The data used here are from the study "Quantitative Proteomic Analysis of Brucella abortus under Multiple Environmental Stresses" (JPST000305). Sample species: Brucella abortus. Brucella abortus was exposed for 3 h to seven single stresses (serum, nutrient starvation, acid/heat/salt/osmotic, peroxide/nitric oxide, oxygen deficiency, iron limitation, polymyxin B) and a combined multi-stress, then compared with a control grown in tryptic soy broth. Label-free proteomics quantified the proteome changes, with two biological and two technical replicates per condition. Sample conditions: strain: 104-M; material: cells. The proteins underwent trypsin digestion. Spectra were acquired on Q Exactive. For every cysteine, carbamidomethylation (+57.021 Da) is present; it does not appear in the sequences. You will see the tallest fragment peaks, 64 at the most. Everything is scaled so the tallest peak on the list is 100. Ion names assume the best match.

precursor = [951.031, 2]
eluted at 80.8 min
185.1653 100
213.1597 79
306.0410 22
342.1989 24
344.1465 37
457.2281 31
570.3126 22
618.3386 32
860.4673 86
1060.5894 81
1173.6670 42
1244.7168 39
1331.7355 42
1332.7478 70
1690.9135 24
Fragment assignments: {"618.34": "y6", "860.47": "y8", "1060.59": "y10", "1173.67": "y11", "1244.72": "y12", "1331.74": "y13", "213.16": "b2", "342.20": "b3", "457.23": "b4", "570.31": "b5", "185.17": "a2", "344.15": "int VED"}
Interpretation: IVEDLSALTVLEAAELSK
Probability: 0.99
Other candidates: none close
Mods: none | Matched intensity: 84% | Bonds covered: 9 of 17 | Neutral mass: 1900.047 Da | Order not shown by the fragments: I1-V2, T9-V10, L11-E12, A13-K18